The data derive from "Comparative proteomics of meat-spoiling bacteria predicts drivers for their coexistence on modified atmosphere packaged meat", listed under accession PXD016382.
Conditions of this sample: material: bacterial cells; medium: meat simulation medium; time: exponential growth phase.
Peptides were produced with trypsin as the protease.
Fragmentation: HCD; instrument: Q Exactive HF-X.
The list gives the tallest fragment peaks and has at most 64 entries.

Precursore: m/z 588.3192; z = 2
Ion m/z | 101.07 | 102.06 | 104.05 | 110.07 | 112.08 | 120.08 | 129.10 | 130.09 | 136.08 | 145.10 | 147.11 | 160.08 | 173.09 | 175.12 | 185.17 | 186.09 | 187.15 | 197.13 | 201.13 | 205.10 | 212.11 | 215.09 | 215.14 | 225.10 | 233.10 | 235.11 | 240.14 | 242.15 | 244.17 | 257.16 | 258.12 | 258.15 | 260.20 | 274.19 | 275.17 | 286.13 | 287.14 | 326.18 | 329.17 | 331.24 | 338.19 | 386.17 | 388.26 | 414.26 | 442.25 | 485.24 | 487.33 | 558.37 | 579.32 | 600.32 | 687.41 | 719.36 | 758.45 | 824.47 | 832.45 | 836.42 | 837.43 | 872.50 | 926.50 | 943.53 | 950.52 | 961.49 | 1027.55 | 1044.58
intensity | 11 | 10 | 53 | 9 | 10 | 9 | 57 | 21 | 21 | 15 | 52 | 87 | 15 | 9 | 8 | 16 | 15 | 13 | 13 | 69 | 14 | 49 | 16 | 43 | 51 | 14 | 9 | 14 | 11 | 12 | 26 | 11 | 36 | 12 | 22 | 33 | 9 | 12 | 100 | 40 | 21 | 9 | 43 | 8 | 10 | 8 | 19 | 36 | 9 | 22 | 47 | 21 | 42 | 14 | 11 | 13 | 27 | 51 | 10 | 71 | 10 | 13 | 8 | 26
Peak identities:
147.11	y1
275.17	y2
388.26	y3
487.33	y4
558.37	y5
687.41	y6
758.45	y7
872.50	y8
943.53	y9
1044.58	y10
233.10	b2
129.10	y1-H2O
130.09	y1-NH3
257.16	y2-H2O
258.15	y2-NH3
926.50	y9-NH3
1027.55	y10-NH3
215.09	b2-H2O
286.13	b3-H2O
205.10	a2
579.32	precursor-H2O++
145.10	TA-CO internal
173.09	TA internal
186.09	AN internal
242.15	LQ internal
287.14	TAN internal
386.17	ANAE internal
101.07	imm. Q
102.06	imm. E
104.05	imm. M
Proposed sequence: MTANAEAVLQK
Reliability: 99%
Modified residues: none; Elemental formula: C49H86N14O17S; Monoisotopic mass: 1174.6016 Da; Error: +18.9 ppm; Bond coverage: 10 of 10; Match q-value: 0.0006; Species: Carnobacterium maltaromaticum